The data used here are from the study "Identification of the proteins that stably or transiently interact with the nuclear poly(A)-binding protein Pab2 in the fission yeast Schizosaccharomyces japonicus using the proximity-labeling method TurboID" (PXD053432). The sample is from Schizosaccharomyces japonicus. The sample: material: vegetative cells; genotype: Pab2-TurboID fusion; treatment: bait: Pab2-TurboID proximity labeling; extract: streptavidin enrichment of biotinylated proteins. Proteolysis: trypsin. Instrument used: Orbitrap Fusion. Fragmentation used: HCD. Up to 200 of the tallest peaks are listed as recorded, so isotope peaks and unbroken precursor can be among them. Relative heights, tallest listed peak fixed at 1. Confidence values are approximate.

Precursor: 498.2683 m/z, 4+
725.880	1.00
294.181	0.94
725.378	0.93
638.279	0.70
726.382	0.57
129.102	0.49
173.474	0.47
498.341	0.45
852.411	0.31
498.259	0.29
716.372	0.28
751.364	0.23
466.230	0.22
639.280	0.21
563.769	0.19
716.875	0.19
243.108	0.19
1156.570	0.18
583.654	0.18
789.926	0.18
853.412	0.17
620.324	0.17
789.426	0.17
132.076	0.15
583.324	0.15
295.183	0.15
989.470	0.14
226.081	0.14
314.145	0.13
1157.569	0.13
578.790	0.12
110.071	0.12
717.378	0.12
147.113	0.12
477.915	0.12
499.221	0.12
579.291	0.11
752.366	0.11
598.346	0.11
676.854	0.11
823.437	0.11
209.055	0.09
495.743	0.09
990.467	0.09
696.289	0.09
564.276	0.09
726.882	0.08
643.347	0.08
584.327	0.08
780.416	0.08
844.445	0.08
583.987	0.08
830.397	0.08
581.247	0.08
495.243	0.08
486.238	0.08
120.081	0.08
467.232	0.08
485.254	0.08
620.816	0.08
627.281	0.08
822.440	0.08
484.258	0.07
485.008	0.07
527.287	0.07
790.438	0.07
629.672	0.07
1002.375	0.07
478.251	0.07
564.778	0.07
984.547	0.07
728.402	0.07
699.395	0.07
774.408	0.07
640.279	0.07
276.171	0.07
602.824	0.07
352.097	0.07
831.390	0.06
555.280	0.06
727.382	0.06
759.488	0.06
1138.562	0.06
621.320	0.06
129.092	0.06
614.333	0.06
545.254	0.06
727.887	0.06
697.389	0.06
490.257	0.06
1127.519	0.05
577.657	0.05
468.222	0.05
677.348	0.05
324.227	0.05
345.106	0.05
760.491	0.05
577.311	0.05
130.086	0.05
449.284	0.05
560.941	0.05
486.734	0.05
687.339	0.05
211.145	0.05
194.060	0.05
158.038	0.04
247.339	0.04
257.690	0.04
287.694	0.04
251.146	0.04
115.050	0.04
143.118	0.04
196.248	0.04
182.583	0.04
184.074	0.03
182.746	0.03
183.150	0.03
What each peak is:
m/z 147.11: y1
m/z 294.18: y2
m/z 466.23: y4
m/z 638.28: y6
m/z 751.36: y7
m/z 852.41: y8
m/z 989.47: y9
m/z 495.24: y9^2
m/z 563.77: y10^2
m/z 676.85: y12^2
m/z 725.38: y13^2
m/z 789.43: y14^2
m/z 583.32: y16^3
m/z 243.11: b2
m/z 314.15: b3
m/z 129.10: y1-H2O
m/z 130.09: y1-NH3
m/z 276.17: y2-H2O
m/z 486.24: y9-H2O^2
m/z 716.37: y13-H2O^2
m/z 780.42: y14-H2O^2
m/z 226.08: b2-NH3
m/z 183.15: PL-CO internal
m/z 211.15: PL internal
m/z 324.23: PLL internal
m/z 345.11: GDGD internal
m/z 598.35: PLLHH internal
m/z 699.40: PLLHHT internal
m/z 110.07: imm H
m/z 120.08: imm F
m/z 295.18: y2 iso1
m/z 467.23: y4 iso1
m/z 495.74: y9^2 iso1
m/z 564.28: y10^2 iso1
m/z 564.78: y10^2 iso2
m/z 583.65: y16^3 iso1
m/z 583.99: y16^3 iso2
m/z 584.33: y16^3 iso3
m/z 639.28: y6 iso1
m/z 640.28: y6 iso2
m/z 716.88: y13-H2O^2 iso1
m/z 717.38: y13-H2O^2 iso2
m/z 725.88: y13^2 iso1
m/z 726.38: y13^2 iso2
m/z 726.88: y13^2 iso3
m/z 752.37: y7 iso1
m/z 789.93: y14^2 iso1
m/z 853.41: y8 iso1
m/z 990.47: y9 iso1
Matches: {"NQAVKPLLHHTLGDGDFK": 0.99}
Modifications: none
Share of listed intensity explained: 63%
Precursor neutral mass: 1989.044 Da
Stretches of unproven order: N1-Q2, G13-D14, G15-D16